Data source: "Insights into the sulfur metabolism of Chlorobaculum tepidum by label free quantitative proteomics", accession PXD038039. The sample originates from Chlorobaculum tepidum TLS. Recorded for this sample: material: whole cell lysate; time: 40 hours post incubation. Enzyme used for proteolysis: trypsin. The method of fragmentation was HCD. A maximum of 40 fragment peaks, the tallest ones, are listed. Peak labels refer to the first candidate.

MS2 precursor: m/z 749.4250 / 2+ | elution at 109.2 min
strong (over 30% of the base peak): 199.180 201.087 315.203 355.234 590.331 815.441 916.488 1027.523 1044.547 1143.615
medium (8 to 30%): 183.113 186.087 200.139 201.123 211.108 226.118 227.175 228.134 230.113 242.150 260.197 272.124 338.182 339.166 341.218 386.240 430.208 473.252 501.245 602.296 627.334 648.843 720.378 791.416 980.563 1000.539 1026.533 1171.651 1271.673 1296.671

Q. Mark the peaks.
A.
315.20  y3
386.24  y4
590.33  y6
815.44  y8
916.49  y9
1044.55  y10
1143.62  y11
1271.67  y12
227.18  b2
355.23  b3
200.14  y2-H2O
201.12  y2-NH3
1026.53  y10-H2O
1027.52  y10-NH3
627.33  y12-H2O²⁺
199.18  a2
186.09  internal QG
226.12  internal PQ
228.13  internal QV
230.11  internal QT
242.15  internal LQ
341.22  internal LQV
430.21  internal PQGF
501.25  internal PQGFA

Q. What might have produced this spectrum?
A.
#1 LLQVQTPQGFAPAK, probability 99%